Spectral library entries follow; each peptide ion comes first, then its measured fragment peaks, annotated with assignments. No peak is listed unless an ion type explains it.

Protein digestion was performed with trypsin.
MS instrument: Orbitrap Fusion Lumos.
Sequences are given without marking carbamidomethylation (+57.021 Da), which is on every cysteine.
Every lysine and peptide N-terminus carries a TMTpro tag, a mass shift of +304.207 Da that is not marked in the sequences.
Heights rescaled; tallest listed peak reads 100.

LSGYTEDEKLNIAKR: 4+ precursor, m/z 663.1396
305.2143 53 tag ion
390.3035 33 a1
418.2981 100 b1
484.3280 26 y7+++
505.3306 31 b2
527.3420 91 y8+++
562.3488 37 b3
565.6844 18 y9+++
658.6386 29 prec-H2O++++
661.4315 25 y3-NH3
678.4535 33 y3
725.4147 46 b4
744.7548 41 y14+++
790.5095 35 y8++
905.5884 24 y5
912.5527 23 y10++
930.0037 15 b11++
963.0731 32 y11++
1018.6678 14 y6
1070.5292 59 b7
1073.1124 31 y13++
1116.6251 66 y14++
Chance of being right: 99%

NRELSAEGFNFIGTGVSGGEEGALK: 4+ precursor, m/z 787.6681
120.0805 11 F immonium
159.0759 2 internal SA
187.0709 6 internal EG
202.0818 2 internal SGG
241.0810 3 internal EE-H2O
244.0924 4 internal GGE
258.1079 2 internal AEG
259.0914 3 internal EE
298.1029 3 internal GEE-H2O
305.2140 3 tag ion
316.1130 4 internal GEE
331.1241 5 internal SGGE
373.1345 2 internal GGEE
451.3190 87 y1
552.8006 8 b7++
564.4026 58 y2
581.3115 9 b8++
635.4398 15 y3
654.8455 18 b9++
692.4610 40 y4
711.8668 100 b10++
785.4006 98 b11++
821.5030 13 y5
841.9426 43 b12++
870.4531 21 b13++
911.9719 7 b14-H2O++
920.9756 12 b14++
940.4820 10 b15-H2O++
949.4872 28 b15++
999.0221 11 b16++
1007.5634 3 y7
1033.5347 3 b17-H2O++
1042.5382 5 b17++
1064.5890 6 y8
1099.5565 3 b19++
1104.5968 4 b7
1151.6185 9 y9
1161.6179 2 b8
1164.0784 2 b20++
1308.6875 3 b9
1422.7271 6 b10
1569.7968 4 b11
1682.8817 2 b12
Chance of being right: 99%

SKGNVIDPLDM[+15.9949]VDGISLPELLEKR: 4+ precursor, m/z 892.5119
304.2135 5 y2++
326.1695 8 internal IDP
441.1957 3 internal DPLD
473.2050 4 internal PLDM[+15.9949]
498.3094 13 b4++
547.8428 28 b5++
572.2733 3 internal PLDM[+15.9949]V
590.3884 5 y2-NH3
594.8659 7 y7++
595.3671 7 y7++ M+1
604.3847 22 b6++
607.4205 5 y2
651.4088 4 y8++
661.8981 100 b7++
694.9218 9 y9++
749.0842 4 y17+++
766.9671 7 b9++
779.9789 20 y11++
824.4792 21 b10++
837.4904 10 y12++
876.5134 19 prec-CH4SO++++
876.7615 53 prec-CH4SO++++ M+1
877.0098 24 prec-CH4SO++++ M+2
888.2609 9 prec-NH3++++
928.5405 5 y14-CH4SO++
947.5294 5 b12++
960.5429 3 y14++
961.0375 4 y14++ M+1
986.0570 5 y15-CH4SO++
1018.0554 3 y15++
1018.5652 5 y15++ M+1
1091.1259 15 y17-CH4SO++
1094.6823 3 b5
1123.1205 14 y17++
1188.7255 30 y7
1207.7631 3 b6
1301.8126 6 y8
1322.7939 12 b7
1388.8414 14 y9
1558.9531 5 y11
1673.9742 3 y12
Chance of being right: 99%

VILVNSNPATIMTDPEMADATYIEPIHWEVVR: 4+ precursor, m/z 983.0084
169.0972 10 internal PA
175.1189 7 y1
202.0821 7 internal NS
214.1181 7 internal VN
227.1021 14 internal PE
252.1338 54 internal PAT-H2O
270.1440 18 internal PAT
316.1246 6 internal NSN
342.1290 8 internal DPE
348.1211 7 internal MTD
358.1421 17 internal PEM
373.2550 8 y3
383.2286 8 internal PATI
404.2825 34 b1
429.1778 6 internal PEMA
502.2983 9 y4
517.3658 46 b2
544.2039 19 internal PEMAD
630.4496 100 b3
688.3770 19 y5
729.5172 77 b4
807.4244 6 y6-H2O
825.4343 27 y6
843.5604 33 b5
912.5854 11 b6-H2O
930.5940 25 b6
1026.6251 16 b7-H2O
1035.5706 80 y8
1044.6354 89 b7
1078.5349 22 y18++
1079.0281 42 y18++ M+1
1164.6108 38 y9
1277.6995 24 y10
1440.7598 24 y11
1541.8114 17 y12
1542.8102 18 y12 M+1
1612.8473 12 y13
1727.8767 14 y14
1728.8802 17 y14 M+1
1798.9103 8 y15
1799.9071 12 y15 M+1
Chance of being right: 99%